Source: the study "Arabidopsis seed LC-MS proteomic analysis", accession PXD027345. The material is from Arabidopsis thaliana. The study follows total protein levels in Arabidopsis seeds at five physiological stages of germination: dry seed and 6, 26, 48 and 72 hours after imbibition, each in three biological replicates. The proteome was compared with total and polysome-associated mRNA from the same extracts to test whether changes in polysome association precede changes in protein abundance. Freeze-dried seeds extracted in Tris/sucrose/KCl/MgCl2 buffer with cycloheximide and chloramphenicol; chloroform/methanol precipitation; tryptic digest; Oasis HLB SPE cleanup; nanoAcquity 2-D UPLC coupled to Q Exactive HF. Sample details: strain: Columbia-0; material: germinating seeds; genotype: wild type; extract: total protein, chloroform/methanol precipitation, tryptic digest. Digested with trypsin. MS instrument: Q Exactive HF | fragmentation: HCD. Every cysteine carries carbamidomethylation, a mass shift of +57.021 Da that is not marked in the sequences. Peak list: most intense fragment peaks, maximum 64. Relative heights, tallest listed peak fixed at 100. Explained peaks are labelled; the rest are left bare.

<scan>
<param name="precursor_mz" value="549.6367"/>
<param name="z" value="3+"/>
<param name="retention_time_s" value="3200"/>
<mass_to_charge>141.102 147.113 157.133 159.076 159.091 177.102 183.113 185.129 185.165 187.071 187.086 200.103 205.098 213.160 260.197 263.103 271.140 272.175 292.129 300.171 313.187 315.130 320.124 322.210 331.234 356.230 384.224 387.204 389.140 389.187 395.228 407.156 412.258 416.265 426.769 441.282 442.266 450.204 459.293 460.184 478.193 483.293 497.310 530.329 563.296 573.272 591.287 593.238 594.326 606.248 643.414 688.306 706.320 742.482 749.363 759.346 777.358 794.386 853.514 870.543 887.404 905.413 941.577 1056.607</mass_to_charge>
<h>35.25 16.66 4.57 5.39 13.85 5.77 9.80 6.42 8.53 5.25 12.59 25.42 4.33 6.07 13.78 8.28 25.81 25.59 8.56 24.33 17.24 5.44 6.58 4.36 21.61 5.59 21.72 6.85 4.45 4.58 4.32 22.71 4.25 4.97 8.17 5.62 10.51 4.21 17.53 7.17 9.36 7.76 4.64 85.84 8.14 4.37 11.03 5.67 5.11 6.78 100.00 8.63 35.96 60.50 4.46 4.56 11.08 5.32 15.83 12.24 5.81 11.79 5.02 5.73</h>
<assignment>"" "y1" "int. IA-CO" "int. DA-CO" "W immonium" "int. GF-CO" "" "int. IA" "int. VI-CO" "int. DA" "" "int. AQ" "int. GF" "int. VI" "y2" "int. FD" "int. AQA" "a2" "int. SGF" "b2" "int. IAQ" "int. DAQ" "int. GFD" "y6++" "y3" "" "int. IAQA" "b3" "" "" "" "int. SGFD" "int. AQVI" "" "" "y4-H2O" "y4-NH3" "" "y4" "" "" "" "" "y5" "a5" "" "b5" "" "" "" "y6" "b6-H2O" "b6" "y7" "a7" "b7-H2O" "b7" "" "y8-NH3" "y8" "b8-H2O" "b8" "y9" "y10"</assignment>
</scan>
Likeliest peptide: LWSGFDAQVIAQALK [confident]
Modifications: none | Molecular formula: C77H119N19O21 | Error: +3.3 ppm | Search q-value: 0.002 | Measured neutral mass: 1645.888 Da